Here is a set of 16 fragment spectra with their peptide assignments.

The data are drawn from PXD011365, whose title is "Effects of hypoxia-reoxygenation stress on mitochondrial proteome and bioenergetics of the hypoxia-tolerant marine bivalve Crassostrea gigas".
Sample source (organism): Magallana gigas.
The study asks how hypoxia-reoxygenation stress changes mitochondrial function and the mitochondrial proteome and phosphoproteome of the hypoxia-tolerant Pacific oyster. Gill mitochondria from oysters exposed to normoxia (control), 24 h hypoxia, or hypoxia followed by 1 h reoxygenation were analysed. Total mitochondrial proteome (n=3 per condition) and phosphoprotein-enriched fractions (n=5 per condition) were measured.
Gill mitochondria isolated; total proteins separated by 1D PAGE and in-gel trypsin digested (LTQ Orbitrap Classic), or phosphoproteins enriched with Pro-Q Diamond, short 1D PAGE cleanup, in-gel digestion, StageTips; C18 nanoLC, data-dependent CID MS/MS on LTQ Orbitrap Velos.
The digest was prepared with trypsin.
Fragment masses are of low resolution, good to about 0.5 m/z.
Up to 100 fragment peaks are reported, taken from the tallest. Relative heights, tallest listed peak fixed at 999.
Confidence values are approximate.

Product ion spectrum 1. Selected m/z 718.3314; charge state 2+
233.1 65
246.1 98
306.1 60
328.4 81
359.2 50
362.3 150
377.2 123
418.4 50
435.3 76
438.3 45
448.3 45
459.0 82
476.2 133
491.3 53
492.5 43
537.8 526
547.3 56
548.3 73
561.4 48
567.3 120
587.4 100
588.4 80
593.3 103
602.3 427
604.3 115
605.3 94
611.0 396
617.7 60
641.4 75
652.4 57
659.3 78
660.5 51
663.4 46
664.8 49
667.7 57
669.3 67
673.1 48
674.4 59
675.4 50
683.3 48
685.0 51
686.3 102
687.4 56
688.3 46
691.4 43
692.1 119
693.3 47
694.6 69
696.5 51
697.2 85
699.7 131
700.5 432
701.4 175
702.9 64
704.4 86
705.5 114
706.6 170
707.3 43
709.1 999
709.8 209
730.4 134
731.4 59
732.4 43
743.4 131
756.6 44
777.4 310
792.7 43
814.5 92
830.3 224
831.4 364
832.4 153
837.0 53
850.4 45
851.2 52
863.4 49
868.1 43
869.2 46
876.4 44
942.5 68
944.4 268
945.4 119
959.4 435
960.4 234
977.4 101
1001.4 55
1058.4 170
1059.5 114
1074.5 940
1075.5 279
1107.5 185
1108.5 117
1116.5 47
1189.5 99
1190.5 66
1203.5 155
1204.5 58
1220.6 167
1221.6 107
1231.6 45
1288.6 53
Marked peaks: 233.1 b2; 306.1 y2; 362.3 b3; 435.3 y3; 459.0 b4; 537.8 y9(2+); 548.3 y4; 602.3 y10(2+); 641.4 b6-H2O; 659.3 b6; 663.4 y5; 709.1 parent-H2O(2+); 777.4 y6; 876.4 y7; 977.4 y8; 1001.4 b9; 1074.5 y9; 1075.5 y9 iso1; 1203.5 y10; 1204.5 y10 iso1
Candidates:
- TMEPTVNDIEMR | 99%
Mods: none

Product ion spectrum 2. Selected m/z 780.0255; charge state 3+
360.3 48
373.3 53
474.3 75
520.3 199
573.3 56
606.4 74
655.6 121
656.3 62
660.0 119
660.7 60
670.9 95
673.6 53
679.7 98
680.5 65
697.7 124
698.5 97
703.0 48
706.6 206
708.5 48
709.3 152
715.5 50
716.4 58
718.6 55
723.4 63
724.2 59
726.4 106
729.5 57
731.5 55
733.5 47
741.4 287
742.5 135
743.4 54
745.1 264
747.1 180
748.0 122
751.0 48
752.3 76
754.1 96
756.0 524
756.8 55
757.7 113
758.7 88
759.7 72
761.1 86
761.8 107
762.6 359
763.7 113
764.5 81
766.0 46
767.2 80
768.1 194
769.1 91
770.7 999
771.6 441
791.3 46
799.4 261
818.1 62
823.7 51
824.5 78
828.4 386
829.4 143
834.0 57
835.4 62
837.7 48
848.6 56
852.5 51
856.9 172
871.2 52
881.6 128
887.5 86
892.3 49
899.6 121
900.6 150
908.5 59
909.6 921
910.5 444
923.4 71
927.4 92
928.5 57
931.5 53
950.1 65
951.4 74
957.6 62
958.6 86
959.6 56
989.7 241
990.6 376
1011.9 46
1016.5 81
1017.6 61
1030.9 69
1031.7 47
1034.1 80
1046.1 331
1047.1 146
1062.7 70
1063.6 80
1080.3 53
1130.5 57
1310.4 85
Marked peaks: 670.9 b13(2+); 706.6 b14(2+); 716.4 y14(2+); 723.4 y7-H2O; 741.4 y7; 742.5 y7 iso1; 756.0 b15(2+); 799.4 b16(2+); 828.4 y8; 829.4 y8 iso1; 899.6 y18-H2O(2+); 908.5 y18(2+); 927.4 y9; 928.5 y9 iso1; 990.6 b20(2+); 1034.1 b21(2+)
Candidates:
- NYSTGPGETTSNMAVSPDGLSPR | 90%
Mods: none

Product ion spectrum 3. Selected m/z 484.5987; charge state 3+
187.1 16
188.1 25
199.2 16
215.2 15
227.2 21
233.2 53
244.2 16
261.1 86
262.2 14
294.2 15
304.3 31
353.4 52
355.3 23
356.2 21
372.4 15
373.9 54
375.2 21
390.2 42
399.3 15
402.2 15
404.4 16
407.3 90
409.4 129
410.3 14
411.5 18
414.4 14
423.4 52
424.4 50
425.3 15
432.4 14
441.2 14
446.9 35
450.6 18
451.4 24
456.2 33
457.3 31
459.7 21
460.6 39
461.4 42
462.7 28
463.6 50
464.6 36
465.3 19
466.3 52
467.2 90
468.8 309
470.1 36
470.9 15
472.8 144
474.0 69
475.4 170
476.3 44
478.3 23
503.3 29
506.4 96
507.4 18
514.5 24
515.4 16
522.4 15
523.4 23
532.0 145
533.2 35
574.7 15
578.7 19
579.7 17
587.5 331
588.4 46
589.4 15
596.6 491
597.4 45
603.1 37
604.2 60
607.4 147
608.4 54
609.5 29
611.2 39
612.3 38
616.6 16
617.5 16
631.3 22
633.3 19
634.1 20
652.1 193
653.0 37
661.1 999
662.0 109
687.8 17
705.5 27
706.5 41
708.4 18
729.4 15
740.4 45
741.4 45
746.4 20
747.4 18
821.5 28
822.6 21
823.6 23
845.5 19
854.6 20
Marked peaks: 261.1 b2; 390.2 b3; 407.3 y3; 475.4 y8(2+); 503.3 b4; 506.4 y4; 507.4 y4 iso1; 532.0 y9(2+); 587.5 y10-H2O(2+); 596.6 y10(2+); 607.4 y5; 608.4 y5 iso1; 631.3 b5; 652.1 y11-H2O(2+); 661.1 y11(2+); 706.5 y6; 821.5 y7
Candidates:
- MEELKDVTVLFK | 99%
Mods: none; From protein: Uncharacterized protein (CGI_10006433, K1RWI1)

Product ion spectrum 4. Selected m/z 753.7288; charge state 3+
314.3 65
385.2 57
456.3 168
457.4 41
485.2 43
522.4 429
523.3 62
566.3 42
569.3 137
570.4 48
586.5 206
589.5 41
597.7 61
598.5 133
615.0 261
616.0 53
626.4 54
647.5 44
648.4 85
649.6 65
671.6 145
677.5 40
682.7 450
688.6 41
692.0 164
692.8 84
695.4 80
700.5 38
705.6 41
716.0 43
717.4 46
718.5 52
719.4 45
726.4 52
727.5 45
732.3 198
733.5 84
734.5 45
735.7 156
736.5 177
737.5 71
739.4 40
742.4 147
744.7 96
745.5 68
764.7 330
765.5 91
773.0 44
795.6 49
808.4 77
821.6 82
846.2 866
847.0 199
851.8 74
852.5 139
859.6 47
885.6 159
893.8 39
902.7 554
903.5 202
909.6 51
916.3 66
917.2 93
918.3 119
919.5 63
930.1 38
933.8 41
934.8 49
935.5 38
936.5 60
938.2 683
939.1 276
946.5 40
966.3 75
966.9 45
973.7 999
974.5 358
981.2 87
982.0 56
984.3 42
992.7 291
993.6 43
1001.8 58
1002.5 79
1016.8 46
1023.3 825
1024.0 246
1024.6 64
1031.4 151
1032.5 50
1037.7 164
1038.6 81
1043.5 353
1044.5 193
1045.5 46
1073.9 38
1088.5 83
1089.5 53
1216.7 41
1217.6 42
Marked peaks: 385.2 b4; 456.3 b5; 457.4 b5 iso1; 522.4 y9(2+); 569.3 b6; 570.4 b6 iso1; 586.5 y10(2+); 615.0 y11(2+); 648.4 b13-H2O(2+); 671.6 y12(2+); 682.7 y19(3+); 732.3 b7; 733.5 b7 iso1; 735.7 y13(2+); 742.4 y6; 764.7 y14(2+); 846.2 y15(2+); 902.7 y16(2+); 918.3 b9; 919.5 b9 iso1; 938.2 y17(2+); 946.5 y8; 973.7 y18(2+); 992.7 b19(2+); 1023.3 y19(2+); 1031.4 b10; 1032.5 b10 iso1; 1043.5 y9; 1044.5 y9 iso1; 1088.5 b11; 1089.5 b11 iso1; 1216.7 b12
Candidates:
- DVVAALYGELGKPGFSELHEK | 99%
Mods: none

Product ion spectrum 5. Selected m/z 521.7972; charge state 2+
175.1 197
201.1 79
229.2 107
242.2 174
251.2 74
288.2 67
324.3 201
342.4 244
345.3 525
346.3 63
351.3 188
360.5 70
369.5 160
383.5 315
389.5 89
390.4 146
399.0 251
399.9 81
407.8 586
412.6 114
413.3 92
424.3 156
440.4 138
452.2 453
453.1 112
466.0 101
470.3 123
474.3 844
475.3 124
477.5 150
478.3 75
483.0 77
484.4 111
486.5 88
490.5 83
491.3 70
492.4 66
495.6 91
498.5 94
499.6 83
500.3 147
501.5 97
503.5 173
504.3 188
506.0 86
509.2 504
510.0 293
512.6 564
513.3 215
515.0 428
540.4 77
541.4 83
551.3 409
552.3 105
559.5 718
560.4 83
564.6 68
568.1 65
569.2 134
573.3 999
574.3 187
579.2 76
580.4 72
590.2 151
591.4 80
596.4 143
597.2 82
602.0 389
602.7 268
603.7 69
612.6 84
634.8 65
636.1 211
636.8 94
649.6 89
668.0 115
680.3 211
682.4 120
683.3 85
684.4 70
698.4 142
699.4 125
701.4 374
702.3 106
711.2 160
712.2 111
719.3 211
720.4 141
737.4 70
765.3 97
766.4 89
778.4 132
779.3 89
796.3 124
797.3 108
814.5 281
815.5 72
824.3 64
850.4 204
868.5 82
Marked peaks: 175.1 y1; 201.1 a2; 229.2 b2; 288.2 y2; 324.3 b3-H2O; 345.3 y3; 351.3 y6(2+); 407.8 y7(2+); 470.3 b4; 474.3 y4; 475.3 y4 iso1; 512.6 parent-H2O(2+); 569.2 b5; 573.3 y5; 574.3 y5 iso1; 680.3 b6-H2O; 698.4 b6; 701.4 y6; 702.3 y6 iso1; 737.4 b7-H2O; 814.5 y7; 815.5 y7 iso1; 868.5 b8
Candidates:
- EVLQVEGIR | 99%
Mods: none

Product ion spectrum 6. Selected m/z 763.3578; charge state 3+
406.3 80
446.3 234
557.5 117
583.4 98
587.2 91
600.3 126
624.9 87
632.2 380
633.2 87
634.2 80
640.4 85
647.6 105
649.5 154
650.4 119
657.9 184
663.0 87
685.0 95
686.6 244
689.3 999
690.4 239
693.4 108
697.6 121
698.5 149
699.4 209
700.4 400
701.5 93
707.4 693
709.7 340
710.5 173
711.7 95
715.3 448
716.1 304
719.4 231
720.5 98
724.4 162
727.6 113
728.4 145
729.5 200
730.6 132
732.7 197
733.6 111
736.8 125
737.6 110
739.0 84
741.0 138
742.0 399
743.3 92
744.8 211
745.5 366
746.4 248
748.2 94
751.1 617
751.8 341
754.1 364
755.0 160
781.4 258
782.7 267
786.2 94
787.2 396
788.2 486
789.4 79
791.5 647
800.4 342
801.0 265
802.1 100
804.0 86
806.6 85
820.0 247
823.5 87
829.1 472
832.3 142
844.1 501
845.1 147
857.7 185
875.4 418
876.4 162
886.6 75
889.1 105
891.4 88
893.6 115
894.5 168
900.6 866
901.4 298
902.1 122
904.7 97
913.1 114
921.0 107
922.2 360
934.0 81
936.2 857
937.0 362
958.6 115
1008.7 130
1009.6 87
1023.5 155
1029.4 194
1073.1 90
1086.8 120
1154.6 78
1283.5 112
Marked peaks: 446.3 y4; 632.2 y6; 633.2 y6 iso1; 657.9 b12(2+) or y13-H2O(2+); 689.3 y7; 690.4 y7 iso1; 707.4 b13(2+); 715.3 b6; 739.0 y15(2+); 742.0 b14-H2O(2+); 751.1 b14(2+); 787.2 y16(2+); 791.5 b15-H2O(2+); 800.4 b15(2+); 829.1 b16(2+); 875.4 y9; 876.4 y9 iso1; 922.2 b18(2+)
Candidates:
- FSDEHVPGSPFNVSVGGEPSSR | 90%
Mods: none

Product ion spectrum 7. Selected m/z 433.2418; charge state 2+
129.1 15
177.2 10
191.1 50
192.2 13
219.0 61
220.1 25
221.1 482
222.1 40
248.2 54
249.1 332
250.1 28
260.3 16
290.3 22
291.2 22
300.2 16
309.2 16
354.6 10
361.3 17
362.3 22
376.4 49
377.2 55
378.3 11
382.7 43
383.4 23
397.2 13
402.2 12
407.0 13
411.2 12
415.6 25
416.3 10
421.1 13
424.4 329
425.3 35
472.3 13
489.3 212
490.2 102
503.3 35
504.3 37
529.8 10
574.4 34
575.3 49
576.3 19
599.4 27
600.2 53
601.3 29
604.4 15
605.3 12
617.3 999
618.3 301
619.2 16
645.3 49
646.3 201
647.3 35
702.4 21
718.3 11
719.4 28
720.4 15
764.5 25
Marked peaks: 221.1 a2; 248.2 y2; 249.1 b2; 376.4 y3; 377.2 b3; 378.3 b3 iso1; 382.7 y6(2+); 424.4 parent-H2O(2+); 489.3 y4; 599.4 y5-H2O; 617.3 y5; 702.4 b6-NH3; 719.4 b6; 720.4 b6 iso1; 764.5 y6
Candidates:
- TFQLQTK | 99%
Mods: none

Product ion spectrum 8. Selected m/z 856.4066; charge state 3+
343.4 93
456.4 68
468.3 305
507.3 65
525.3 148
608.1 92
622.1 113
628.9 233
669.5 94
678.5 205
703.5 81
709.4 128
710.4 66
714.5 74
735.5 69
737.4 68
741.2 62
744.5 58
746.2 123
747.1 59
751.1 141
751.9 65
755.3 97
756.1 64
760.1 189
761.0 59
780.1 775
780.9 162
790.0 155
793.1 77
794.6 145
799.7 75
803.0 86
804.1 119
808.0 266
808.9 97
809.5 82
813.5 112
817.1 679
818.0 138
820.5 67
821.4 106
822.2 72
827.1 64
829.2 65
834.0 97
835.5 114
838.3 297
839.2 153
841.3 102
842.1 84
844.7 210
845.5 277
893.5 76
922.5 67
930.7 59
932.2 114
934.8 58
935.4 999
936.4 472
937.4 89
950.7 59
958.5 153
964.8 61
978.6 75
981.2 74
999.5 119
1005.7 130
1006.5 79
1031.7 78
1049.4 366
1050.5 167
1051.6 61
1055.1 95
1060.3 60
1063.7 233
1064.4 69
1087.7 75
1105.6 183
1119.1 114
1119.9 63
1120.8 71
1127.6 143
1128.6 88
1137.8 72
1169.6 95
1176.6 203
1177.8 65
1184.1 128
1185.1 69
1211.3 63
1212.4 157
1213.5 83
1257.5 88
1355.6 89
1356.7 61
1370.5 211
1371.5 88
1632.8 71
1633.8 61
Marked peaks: 468.3 y9(2+); 507.3 y5; 525.3 y10(2+); 622.1 y6 or y17(3+); 628.9 b11(2+); 669.5 b12-H2O(2+); 678.5 b12(2+); 709.4 y7 or y19(3+); 760.1 b13(2+); 808.0 b14-H2O(2+); 817.1 b14(2+); 838.3 y8; 839.2 y8 iso1; 932.2 y17(2+); 935.4 y9; 936.4 y9 iso1; 1005.7 y18(2+); 1049.4 y10; 1050.5 y10 iso1; 1063.7 y19(2+); 1127.6 y20(2+); 1137.8 b21(2+); 1184.1 y21(2+); 1211.3 b22(2+); 1212.4 y11; 1213.5 y11 iso1; 1355.6 b12; 1356.7 b12 iso1; 1632.8 b14; 1633.8 b14 iso1
Candidates:
- LSLQDFTQHADVYNPESDGGVFK | 99%
Mods: none

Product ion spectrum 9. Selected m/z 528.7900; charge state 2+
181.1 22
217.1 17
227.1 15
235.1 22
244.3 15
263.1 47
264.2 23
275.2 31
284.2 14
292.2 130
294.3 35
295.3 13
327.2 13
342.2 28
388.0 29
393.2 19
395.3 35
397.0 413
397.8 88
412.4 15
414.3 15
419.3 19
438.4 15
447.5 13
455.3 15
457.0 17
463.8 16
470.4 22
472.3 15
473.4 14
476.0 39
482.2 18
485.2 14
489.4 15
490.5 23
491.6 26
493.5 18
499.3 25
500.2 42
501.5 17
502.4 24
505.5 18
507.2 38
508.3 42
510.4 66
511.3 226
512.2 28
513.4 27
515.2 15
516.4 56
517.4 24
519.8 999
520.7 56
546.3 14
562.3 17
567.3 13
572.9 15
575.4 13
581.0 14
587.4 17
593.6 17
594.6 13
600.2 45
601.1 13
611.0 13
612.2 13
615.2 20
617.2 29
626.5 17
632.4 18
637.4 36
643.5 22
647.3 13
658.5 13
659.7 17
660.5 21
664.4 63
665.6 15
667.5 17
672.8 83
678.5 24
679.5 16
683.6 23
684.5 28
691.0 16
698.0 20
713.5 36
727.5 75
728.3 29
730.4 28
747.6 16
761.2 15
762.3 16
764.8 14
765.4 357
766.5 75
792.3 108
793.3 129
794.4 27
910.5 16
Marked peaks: 275.2 b2-NH3; 292.2 b2; 294.3 y2; 395.3 y3; 508.3 y4; 519.8 parent-H2O(2+); 664.4 y6; 665.6 y6 iso1; 765.4 y7; 766.5 y7 iso1
Candidates:
- YQTGVLTFK | 98%
Mods: none

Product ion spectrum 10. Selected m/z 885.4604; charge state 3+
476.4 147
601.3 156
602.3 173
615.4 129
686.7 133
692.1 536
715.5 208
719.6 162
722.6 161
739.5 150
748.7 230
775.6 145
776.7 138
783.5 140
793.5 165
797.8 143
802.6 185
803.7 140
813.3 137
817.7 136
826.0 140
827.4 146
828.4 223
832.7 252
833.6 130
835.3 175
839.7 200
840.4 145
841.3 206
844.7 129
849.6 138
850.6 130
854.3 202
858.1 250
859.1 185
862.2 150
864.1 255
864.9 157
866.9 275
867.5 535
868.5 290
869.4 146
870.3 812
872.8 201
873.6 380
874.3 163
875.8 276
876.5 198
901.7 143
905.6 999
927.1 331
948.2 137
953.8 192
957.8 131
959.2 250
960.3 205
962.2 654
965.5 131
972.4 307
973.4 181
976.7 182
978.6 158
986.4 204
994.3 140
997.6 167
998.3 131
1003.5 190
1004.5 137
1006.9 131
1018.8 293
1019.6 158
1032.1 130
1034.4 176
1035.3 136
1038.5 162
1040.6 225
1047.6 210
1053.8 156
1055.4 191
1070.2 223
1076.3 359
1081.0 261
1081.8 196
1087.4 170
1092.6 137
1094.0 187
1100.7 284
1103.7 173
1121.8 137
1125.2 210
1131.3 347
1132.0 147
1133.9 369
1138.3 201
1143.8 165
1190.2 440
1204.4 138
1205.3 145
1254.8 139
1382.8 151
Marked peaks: 476.4 y4; 601.3 b5-H2O; 692.1 y12(2+); 748.7 y13(2+); 813.3 y14(2+); 827.4 b7-H2O; 835.3 y7; 870.3 y15(2+); 905.6 y16(2+); 962.2 y17(2+); 972.4 y8; 973.4 y8 iso1; 1018.8 y18(2+); 1076.3 y19(2+); 1133.9 y20(2+); 1190.2 y21(2+); 1382.8 y12
Candidates:
- QFLDDLLANELPLTVHLMDGLMR | 99%
Mods: none

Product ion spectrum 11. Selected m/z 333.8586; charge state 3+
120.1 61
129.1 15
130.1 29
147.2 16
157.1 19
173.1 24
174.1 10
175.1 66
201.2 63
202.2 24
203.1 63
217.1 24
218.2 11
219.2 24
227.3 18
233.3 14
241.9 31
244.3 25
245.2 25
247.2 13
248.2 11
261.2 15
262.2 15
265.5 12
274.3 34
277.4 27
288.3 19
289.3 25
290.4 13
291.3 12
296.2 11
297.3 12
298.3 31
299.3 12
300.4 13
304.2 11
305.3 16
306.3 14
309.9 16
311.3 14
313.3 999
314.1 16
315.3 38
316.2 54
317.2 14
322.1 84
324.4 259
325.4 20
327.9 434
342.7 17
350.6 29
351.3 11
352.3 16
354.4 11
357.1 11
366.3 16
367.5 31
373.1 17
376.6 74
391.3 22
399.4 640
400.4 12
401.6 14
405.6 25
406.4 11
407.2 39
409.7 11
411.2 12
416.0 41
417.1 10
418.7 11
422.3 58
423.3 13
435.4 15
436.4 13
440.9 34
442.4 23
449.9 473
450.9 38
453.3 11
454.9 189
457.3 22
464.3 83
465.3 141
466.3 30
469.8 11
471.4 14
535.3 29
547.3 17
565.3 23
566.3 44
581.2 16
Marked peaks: 175.1 a2; 203.1 b2; 316.2 b3; 327.9 parent-H2O(3+); 399.4 y6(2+); 449.9 y7(2+)
Candidates:
- TTIHWLTK | 95%
Mods: none

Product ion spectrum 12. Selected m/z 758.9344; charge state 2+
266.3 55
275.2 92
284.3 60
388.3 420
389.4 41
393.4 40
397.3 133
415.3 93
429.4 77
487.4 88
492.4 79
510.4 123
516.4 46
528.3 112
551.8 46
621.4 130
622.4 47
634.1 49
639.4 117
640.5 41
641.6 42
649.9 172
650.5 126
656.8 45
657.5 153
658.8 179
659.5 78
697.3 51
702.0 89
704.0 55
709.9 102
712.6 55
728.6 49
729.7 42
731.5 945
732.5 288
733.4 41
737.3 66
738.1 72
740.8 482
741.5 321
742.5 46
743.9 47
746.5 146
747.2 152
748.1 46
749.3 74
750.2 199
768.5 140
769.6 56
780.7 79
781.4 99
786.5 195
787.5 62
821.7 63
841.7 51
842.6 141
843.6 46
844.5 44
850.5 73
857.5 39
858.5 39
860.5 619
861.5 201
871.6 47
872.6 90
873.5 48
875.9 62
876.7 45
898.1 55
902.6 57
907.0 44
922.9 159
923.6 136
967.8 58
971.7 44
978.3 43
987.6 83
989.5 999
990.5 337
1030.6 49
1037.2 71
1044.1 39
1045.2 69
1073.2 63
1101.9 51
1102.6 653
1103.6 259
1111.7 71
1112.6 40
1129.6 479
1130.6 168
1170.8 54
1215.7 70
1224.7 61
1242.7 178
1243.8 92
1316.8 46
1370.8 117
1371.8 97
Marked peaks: 275.2 y2; 284.3 b3-H2O; 388.3 y3; 389.4 y3 iso1; 397.3 b4-H2O; 415.3 b4; 487.4 y4; 510.4 b5-H2O; 528.3 b5; 551.8 y9(2+); 639.4 b6-H2O; 640.5 b6-H2O iso1; 649.9 y11-H2O(2+); 657.5 b6; 731.5 y6; 732.5 y6 iso1; 750.2 parent-H2O(2+); 768.5 b7-H2O; 769.6 b7-H2O iso1; 786.5 b7; 787.5 b7 iso1; 860.5 y7; 861.5 y7 iso1; 971.7 y8-H2O; 989.5 y8; 990.5 y8 iso1; 1030.6 b9; 1102.6 y9; 1103.6 y9 iso1; 1111.7 b10-H2O; 1112.6 b10-H2O iso1; 1129.6 b10; 1130.6 b10 iso1; 1215.7 y10; 1224.7 b11-H2O; 1242.7 b11; 1243.8 b11 iso1; 1316.8 y11; 1370.8 b12; 1371.8 b12 iso1
Candidates:
- VTTILEEPFVIQK | 99%
Mods: none

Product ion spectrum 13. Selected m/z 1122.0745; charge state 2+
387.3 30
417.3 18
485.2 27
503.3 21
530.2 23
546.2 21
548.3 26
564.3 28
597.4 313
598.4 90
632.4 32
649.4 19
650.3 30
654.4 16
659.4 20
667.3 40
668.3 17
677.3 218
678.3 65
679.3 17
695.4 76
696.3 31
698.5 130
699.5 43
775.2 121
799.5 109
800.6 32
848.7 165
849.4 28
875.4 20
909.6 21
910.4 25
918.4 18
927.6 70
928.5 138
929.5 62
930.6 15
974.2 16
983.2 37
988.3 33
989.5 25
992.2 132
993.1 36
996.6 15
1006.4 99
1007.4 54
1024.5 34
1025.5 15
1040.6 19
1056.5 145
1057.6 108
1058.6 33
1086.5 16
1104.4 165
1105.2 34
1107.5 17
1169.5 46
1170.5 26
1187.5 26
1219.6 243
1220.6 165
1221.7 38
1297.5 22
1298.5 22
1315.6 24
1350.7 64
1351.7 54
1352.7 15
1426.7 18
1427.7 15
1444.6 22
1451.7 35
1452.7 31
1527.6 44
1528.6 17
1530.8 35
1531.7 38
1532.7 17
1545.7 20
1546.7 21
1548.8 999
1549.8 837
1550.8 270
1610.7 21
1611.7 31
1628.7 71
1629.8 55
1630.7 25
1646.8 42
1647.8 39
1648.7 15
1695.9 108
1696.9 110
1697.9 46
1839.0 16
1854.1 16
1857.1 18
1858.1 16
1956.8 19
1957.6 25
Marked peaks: 387.3 y3; 530.2 b5-H2O; 548.3 b5; 597.4 y5; 598.4 y5 iso1; 667.3 a6; 677.3 b6-H2O; 695.4 b6; 696.3 b6 iso1; 698.5 y6; 699.5 y6 iso1; 775.2 y13(2+); 799.5 y7; 800.6 y7 iso1; 848.7 y14(2+); 875.4 b8-H2O; 927.6 y16(2+); 928.5 y8; 929.5 y8 iso1; 992.2 y17(2+); 1006.4 b9-H2O; 1007.4 b9-H2O iso1; 1024.5 b9; 1025.5 b9 iso1; 1056.5 y9; 1057.6 y9 iso1; 1169.5 b10-H2O; 1187.5 b10; 1219.6 y10; 1220.6 y10 iso1; 1297.5 b11-H2O; 1315.6 b11; 1350.7 y11; 1351.7 y11 iso1; 1444.6 b12; 1451.7 y12; 1452.7 y12 iso1; 1527.6 b13-H2O; 1530.8 y13-H2O; 1531.7 y13-NH3; 1532.7 y13-NH3 iso1; 1545.7 b13; 1546.7 b13 iso1; 1548.8 y13; 1549.8 y13 iso1; 1628.7 b14-H2O; 1646.8 b14; 1647.8 b14 iso1; 1695.9 y14; 1696.9 y14 iso1
Candidates:
- FLEGTFPTMYQETTPIVIR | 99%
Mods: none; From protein: Uncharacterized protein (A0A8W8IAR9)

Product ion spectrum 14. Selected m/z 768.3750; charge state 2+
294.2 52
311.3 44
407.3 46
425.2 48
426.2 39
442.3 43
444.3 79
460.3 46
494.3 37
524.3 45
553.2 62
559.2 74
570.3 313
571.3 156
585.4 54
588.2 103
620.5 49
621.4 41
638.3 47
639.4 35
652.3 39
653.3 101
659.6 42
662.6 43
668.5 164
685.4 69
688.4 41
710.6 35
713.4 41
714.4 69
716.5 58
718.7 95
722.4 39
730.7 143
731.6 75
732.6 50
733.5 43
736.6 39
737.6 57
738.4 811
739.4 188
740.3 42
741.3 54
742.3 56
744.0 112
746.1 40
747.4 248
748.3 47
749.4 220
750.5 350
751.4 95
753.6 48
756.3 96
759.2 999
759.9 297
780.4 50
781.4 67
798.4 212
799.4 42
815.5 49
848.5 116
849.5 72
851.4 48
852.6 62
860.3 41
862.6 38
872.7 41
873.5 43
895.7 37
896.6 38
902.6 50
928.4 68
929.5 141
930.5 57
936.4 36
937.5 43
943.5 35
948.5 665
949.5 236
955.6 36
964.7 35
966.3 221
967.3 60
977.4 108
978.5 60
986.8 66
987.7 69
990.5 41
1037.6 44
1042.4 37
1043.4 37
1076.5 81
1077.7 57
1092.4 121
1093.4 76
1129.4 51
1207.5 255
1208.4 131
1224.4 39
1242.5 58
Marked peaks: 460.3 b4; 494.3 y4; 570.3 b5-H2O; 588.2 b5; 685.4 b6; 738.4 y6; 739.4 y6 iso1; 759.2 parent-H2O(2+); 780.4 b7-H2O; 781.4 b7-NH3; 798.4 b7; 799.4 b7 iso1; 851.4 y7; 948.5 y8; 949.5 y8 iso1; 1042.4 b9; 1076.5 y9; 1077.7 y9 iso1
Candidates:
- QDSEQPIPFTAFR | 99%
Mods: none

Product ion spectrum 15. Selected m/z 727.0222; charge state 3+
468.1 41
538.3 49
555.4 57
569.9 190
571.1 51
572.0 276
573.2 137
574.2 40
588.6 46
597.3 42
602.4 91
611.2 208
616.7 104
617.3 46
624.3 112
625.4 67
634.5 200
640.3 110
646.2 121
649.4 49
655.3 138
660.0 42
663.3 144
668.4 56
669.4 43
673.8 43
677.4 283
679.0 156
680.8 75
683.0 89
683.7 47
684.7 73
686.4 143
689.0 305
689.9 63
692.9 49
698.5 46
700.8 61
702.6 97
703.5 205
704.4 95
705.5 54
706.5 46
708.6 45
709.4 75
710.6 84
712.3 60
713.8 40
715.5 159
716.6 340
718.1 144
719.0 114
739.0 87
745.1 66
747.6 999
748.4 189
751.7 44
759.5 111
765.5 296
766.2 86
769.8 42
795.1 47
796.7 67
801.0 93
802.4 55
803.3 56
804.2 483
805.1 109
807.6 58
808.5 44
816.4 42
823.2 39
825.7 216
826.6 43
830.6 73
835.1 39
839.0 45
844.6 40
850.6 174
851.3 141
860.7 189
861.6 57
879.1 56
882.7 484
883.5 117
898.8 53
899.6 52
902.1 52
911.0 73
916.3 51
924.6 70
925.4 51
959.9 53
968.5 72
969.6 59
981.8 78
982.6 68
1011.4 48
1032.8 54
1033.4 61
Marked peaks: 624.3 y5; 634.5 y10(2+); 655.3 y16(3+); 686.4 b6; 689.0 y17(3+); 747.6 y12(2+); 765.5 b7-H2O; 804.2 y13(2+); 860.7 y14(2+); 882.7 y7; 883.5 y7 iso1
Candidates:
- DTDQLIPEKKEEENSTFR | 99%
Mods: none; From protein: protein-tyrosine-phosphatase (CGI_10025668, K1RCK0)

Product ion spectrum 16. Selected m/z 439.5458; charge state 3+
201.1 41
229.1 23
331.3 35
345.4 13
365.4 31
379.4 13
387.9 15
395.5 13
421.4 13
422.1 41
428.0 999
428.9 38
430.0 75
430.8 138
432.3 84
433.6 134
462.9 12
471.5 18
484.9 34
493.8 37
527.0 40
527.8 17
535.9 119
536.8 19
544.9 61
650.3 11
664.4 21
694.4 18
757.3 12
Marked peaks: 201.1 a2; 229.1 b2; 331.3 y3; 432.3 y4; 433.6 parent-H2O(3+); 484.9 b8-H2O(2+); 493.8 b8(2+); 535.9 y9-H2O(2+); 544.9 y9(2+); 757.3 b6
Candidates:
- DLEHDFQTGVR | 90%
Mods: none